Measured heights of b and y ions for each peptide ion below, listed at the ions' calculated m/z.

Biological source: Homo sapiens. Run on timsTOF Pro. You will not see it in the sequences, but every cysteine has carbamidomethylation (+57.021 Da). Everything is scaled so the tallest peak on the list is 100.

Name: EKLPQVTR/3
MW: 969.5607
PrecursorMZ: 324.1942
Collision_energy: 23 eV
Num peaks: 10
258.145 27 b2
276.167 60 y2
357.219 27 y6++
371.229 54 b3
375.235 100 y3
468.282 36 b4
503.294 18 y4
596.340 25 b5
600.346 25 y5
713.430 9 y6

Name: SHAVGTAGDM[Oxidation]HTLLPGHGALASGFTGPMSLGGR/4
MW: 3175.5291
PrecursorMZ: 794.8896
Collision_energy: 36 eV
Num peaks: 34
225.098 68 b2
296.135 100 b3
359.189 49 y7++
387.700 75 y8++
395.204 44 b4
402.246 33 y4
438.224 32 y9++
452.225 37 b5
489.278 39 y5
540.730 65 b11++
553.273 68 b6
620.318 29 y6
624.310 64 b7
647.796 65 b13++
711.364 33 y15++
717.371 50 y7
752.864 82 b15++
774.393 33 y8
781.375 69 b16++
796.358 72 b9
849.904 24 b17++
875.440 50 y9
878.415 38 b18++
885.441 75 y19++
941.983 47 y20++
943.394 38 b10
998.525 18 y21++
1005.994 35 b21++
1022.509 45 y10
1049.510 15 b22++
1079.530 15 y11
1166.562 39 y12
1237.599 69 y13
1312.639 24 y27++

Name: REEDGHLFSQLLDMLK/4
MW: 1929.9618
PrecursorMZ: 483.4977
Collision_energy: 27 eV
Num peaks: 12
362.654 100 b6++
391.237 62 y3
492.730 65 b8++
506.264 50 y4
530.221 46 b4
536.246 58 b9++
587.242 41 b5
619.348 13 y5
724.301 62 b6
984.453 36 b8
1071.485 23 b9
1199.544 28 b10

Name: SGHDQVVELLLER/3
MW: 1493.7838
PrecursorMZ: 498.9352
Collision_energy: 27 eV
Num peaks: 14
282.120 35 b3
304.162 32 y2
397.147 30 b4
417.246 61 y3
525.205 41 b5
530.330 100 y4
624.274 51 b6
643.414 66 y5
723.342 12 b7
772.456 56 y6
852.385 20 b8
871.525 19 y7
965.469 18 b9
970.593 21 y8

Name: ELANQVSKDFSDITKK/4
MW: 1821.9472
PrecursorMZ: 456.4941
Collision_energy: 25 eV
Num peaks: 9
275.208 89 y2
489.340 50 y4
584.814 56 y10++
604.366 49 y5
634.348 57 y11++
691.398 100 y6
838.467 40 y7
870.468 44 b8
953.494 49 y8

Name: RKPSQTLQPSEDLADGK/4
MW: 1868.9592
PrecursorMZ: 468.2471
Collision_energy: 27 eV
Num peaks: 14
319.161 31 y3
349.701 39 b6++
382.256 38 b3
390.198 40 y4
406.243 54 b7++
470.272 100 b8++
503.282 30 y5
597.347 49 b5
618.309 42 y6
698.394 14 b6
747.352 30 y7
811.478 22 b7
834.384 22 y8
939.537 46 b8

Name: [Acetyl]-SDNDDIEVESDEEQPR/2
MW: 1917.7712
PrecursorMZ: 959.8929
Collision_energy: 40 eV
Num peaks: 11
529.273 91 y4
589.174 96 b5
658.315 46 y5
702.258 57 b6
773.342 74 y6
831.300 100 b7
860.374 24 y7
930.369 74 b8
989.417 60 y8
1088.485 97 y9
1217.528 43 y10

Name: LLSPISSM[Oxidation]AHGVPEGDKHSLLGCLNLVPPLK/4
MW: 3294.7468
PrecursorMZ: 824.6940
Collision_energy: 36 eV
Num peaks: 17
227.175 25 b2
314.207 30 b3
357.250 23 y3
454.302 100 y4
553.371 18 y5
605.318 46 b12++
653.845 23 b13++
666.455 8 y6
718.366 35 b14++
746.877 16 b15++
780.498 12 y7
780.950 42 y14++
804.390 20 b16++
931.022 27 y17++
995.543 37 y18++
1044.070 31 y19++
1110.634 7 y10

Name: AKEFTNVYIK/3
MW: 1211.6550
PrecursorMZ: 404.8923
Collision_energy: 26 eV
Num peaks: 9
260.197 43 y2
329.182 100 b3
423.260 20 y3
476.250 68 b4
522.329 71 y4
577.298 72 b5
636.372 42 y5
691.341 18 b6
790.409 33 b7

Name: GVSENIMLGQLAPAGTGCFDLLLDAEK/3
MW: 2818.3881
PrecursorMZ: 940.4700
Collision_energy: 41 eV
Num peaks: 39
244.129 12 b3
276.155 12 y2
347.193 4 y3
373.172 11 b4
462.219 22 y4
487.215 22 b5
532.287 14 y9++
575.304 29 y5
600.299 23 b6
612.302 18 y10++
688.388 15 y6
691.337 7 y12++
719.848 26 y13++
731.339 20 b7
755.366 12 y14++
801.472 17 y7
803.893 100 y15++
839.411 32 y16++
844.423 19 b8
895.953 11 y17++
901.445 13 b9
916.499 15 y8
959.983 16 y18++
988.493 30 y19++
1029.503 20 b10
1045.035 8 y20++
1063.567 6 y9
1110.556 7 y21++
1142.587 6 b11
1213.625 21 b12
1223.598 8 y10
1280.619 9 y11
1288.640 3 y24++
1381.667 9 y12
1381.691 11 y26++
1381.714 5 b14
1438.688 8 y13
1438.736 2 b15
1606.778 3 y15

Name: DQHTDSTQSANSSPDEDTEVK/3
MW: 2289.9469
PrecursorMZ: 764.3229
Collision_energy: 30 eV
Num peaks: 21
375.224 44 y3
457.186 85 b8++
466.714 53 y8++
476.271 59 y4
500.702 95 b9++
536.221 100 b10++
591.298 54 y5
593.242 92 b11++
597.226 58 b5
636.758 69 b12++
684.258 47 b6
689.802 33 y13++
785.306 36 b7
786.314 63 b15++
835.368 82 y7
913.365 56 b8
932.421 67 y8
1000.397 48 b9
1019.453 34 y9
1071.434 22 b10
1220.528 36 y11

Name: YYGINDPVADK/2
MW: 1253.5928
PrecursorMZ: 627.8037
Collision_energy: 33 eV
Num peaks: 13
327.134 63 b2
333.177 100 y3
384.155 51 b3
432.245 49 y4
497.239 69 b4
529.298 81 y5
644.325 23 y6
726.309 52 b6
758.368 92 y7
823.362 29 b7
871.452 34 y8
928.473 73 y9
1091.537 25 y10

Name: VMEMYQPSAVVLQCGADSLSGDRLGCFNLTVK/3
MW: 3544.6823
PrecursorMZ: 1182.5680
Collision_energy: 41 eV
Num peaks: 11
347.229 95 y3
360.159 26 b3
491.199 100 b4
654.263 81 b5
782.321 84 b6
879.374 30 b7
966.406 58 b8
1035.491 72 y19++
1037.443 20 b9
1205.596 52 y22++
1382.692 64 y26++

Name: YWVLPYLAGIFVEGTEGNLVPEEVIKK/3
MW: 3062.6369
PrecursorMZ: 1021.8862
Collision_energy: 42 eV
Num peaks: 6
350.150 90 b2
449.218 100 b3
562.302 36 b4
842.498 85 y7
1225.715 76 y11
1308.220 80 y24++